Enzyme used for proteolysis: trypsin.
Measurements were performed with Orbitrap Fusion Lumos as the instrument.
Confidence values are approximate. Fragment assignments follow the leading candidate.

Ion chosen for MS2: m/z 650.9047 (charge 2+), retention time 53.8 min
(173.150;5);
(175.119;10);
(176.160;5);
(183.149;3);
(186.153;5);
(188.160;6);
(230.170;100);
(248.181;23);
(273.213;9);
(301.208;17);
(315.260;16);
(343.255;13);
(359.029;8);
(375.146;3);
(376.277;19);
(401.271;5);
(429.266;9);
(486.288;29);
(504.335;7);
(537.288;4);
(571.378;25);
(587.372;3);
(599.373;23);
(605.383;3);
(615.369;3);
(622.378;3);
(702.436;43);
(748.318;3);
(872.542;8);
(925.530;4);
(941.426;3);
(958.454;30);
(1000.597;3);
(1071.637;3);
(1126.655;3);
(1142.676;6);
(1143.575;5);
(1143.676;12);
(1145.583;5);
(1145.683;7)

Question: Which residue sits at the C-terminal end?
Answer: Residue: lysine (K).

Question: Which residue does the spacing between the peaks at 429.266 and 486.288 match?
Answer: Gap: 57.022 | Match: glycine (G) | Residue mass: 57.021

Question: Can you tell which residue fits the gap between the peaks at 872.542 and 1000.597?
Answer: Gap of 128.055 observed, consistent with residue mass 128.059 for glutamine (Q).

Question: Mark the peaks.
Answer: 376.277 (y1), 504.335 (y2), 605.383 (y3), 702.436 (y4), 872.542 (y6), 1000.597 (y7), 301.208 (b1), 429.266 (b2), 486.288 (b3), 599.373 (b4), 925.530 (b7), 587.372 (y3-18), 273.213 (a1), 401.271 (a2), 571.378 (a4), 230.170 (whole tag)

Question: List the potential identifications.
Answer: [TMT6plex]-AQGLPTQK[TMT6plex] - 0.99

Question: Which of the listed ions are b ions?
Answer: b1, b2, b3, b4 and b7.

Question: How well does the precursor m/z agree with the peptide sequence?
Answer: From the calculated m/z, 650.9031, an error of +2.5 ppm follows.

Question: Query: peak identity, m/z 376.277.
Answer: The ion at m/z 376.277 is y1, corresponding to the last residue (K), charge 1+.

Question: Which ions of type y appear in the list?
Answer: y1, y2, y3, y4, y6 and y7.